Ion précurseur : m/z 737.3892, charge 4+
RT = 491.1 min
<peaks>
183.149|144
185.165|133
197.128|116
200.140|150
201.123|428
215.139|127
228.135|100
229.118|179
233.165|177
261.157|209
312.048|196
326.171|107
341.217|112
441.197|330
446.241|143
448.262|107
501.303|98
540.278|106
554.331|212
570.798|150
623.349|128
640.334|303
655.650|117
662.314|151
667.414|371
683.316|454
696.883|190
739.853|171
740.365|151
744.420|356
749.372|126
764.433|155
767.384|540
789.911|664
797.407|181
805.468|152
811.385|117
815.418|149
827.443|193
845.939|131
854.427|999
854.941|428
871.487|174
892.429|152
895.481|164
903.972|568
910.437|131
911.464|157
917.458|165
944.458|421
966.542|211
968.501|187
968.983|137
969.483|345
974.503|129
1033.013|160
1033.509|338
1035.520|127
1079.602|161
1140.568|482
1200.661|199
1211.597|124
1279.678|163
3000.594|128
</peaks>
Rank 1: KAPGTVLSQEEVEGELAELAMGFLGSRK
Est. probability: 0.99
Also possible: n/a
Modifications: none; Monoisotopic mass: 2945.5168 Da; Matched intensity: 39%; Cleavages seen: 14 of 27; Measured neutral mass: 2945.528 Da
Ion assignments: 764.433 y7 | 895.481 y8 | 1079.602 y10 | 1279.678 y12 | 640.334 y12++ | 696.883 y13++ | 789.911 y15++ | 854.427 y16++ | 903.972 y17++ | 968.501 y18++ | 1033.013 y19++ | 200.140 b2 | 228.135 b5++ | 554.331 b6 | 667.414 b7 | 1140.568 b11 | 570.798 b11++ | 845.939 y16-NH3++ | 1033.509 y19++ isotope

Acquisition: Derived from Homo sapiens. Conditions of this sample: material: cell lysate tryptic digest; method: 1D RP UHPLC-MS/MS, 600 min gradient. Fragmented by HCD.